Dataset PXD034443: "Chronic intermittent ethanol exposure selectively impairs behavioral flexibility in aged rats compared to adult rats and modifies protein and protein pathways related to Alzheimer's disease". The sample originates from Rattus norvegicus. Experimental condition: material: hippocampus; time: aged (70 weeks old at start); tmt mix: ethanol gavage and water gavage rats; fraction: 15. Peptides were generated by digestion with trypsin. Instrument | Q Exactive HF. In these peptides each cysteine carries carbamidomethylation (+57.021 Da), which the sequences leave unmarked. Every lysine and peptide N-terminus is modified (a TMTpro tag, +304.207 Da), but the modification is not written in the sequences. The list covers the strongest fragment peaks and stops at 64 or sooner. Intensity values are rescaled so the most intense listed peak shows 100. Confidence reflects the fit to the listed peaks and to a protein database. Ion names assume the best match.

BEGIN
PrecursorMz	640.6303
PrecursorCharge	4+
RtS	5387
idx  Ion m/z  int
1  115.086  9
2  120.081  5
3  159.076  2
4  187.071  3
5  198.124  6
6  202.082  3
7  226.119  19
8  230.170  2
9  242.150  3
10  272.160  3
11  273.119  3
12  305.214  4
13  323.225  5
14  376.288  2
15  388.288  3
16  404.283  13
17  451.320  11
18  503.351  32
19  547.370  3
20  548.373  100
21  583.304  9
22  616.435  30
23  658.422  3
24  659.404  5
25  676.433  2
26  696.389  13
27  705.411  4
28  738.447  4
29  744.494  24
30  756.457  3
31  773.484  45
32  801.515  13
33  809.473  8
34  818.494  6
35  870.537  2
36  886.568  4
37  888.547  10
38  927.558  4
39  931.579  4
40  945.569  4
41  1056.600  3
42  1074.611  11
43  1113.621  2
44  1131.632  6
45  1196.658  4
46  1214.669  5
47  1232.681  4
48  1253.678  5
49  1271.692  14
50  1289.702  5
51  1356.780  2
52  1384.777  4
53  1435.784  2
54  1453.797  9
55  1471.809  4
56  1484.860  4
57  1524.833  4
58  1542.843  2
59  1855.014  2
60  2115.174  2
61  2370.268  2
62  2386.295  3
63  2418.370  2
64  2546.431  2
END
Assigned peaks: y1 +K 451.320; y2 +P 548.373; y3 +Q 676.433; y4 +P 773.484; y5 +L 886.568; b1 +V 404.283; b2 +V 503.351; b3 +L 616.435; b4 +Q 744.494; b5 +G 801.515; b6 +S 888.547; b7 +G 945.569; b8 +E 1074.611; b9 +G 1131.632; b10 +T 1232.681; b11 +G 1289.702; y3-H2O 658.422; y3-NH3 659.404; y4-NH3 756.457; b6-H2O 870.537; b7-H2O 927.558; b8-H2O 1056.600; b9-H2O 1113.621; b10-H2O 1214.669; b11-H2O 1271.692; b12-H2O 1384.777; b13-H2O 1471.809; b14-H2O 1542.843; a1 376.288; internal GT 159.076; internal GE 187.071; internal PQ-CO 198.124; internal GSG 202.082; internal PQ 226.119; internal LQ 242.150; internal TGL 272.160; internal QGS 273.119; whole tag 305.214
Rank 1: VVLQGSGEGTGLSALLPQPK
Conf.: 99%
Runners-up: nothing close
PTMs: only the fixed ones | Chemical formula: C102[13C]14H197N25[15N]4O34 | Monoisotopic mass: 2558.4929 Da | Precursor error: -0.3 ppm | Protein: Papillary renal cell carcinoma (Translocation-associated) (Predicted) (Prcc, A0A9K3Y8G4) | Protein positions: 167-186 | Residues whose order the peaks leave open: L12-L15